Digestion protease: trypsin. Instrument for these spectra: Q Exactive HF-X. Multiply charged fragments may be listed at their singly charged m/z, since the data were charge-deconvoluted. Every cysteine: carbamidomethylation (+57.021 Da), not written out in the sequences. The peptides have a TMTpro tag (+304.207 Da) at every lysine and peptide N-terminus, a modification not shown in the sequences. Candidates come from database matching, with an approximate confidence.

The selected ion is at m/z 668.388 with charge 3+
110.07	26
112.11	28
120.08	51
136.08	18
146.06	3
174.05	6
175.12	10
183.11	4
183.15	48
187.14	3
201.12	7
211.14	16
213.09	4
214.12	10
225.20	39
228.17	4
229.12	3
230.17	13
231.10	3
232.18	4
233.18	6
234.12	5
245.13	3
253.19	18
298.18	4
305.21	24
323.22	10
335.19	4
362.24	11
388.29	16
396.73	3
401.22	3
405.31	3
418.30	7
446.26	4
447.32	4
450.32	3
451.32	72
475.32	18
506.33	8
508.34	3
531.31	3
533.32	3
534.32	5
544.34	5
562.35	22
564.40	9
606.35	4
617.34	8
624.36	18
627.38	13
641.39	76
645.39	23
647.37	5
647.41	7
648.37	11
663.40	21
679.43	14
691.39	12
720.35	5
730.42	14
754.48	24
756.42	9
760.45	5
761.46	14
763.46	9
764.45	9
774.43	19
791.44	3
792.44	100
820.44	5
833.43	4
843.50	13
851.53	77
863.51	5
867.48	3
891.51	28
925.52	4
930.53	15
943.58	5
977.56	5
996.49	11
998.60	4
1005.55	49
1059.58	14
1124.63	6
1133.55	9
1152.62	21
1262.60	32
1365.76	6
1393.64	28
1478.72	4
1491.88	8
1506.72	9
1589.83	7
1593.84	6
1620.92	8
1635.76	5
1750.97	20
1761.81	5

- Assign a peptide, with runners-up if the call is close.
  GISTEVNFPIW(+3.99)K
Match confidence: very likely, 90%

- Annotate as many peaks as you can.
  - 792.44: b5
- 851.53: y4
- 641.39: y2
- 451.32: y1
- 120.08: Imm-F
- 1005.55: b7
- 183.15: int PI-CO
- 891.51: b6
- 754.48: y3
- 305.21: whole tag
- 645.39: b4-H2O
- 562.35: b3
- 1152.62: b8
- 663.40: b4
- 774.43: b5-H2O
- 624.36: y2-NH3
- 475.32: b2
- 211.14: int PI
- 362.24: b1
- 214.12: int VN
- 764.45: a5
- 201.12: int IS
- 1124.63: a8
- 544.34: b3-H2O
- 977.56: a7
- 863.51: a6
- 447.32: a2
- 998.60: y5
- 213.09: int TE-H2O
- 606.35: y7^2
- 183.11: int IS-H2O
- 229.12: int EV
- 245.13: int FP
- 231.10: int TE
- 401.22: int PIW(+3.99)

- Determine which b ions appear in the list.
  b1, b2, b3, b4, b5, b6, b7 and b8.

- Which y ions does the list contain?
  y1, y2, y3, y4, y5 and y7.

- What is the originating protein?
  Sorting and assembly machinery component 50 homolog (SAMM50, A0A9F2KV54), residues 210 to 221.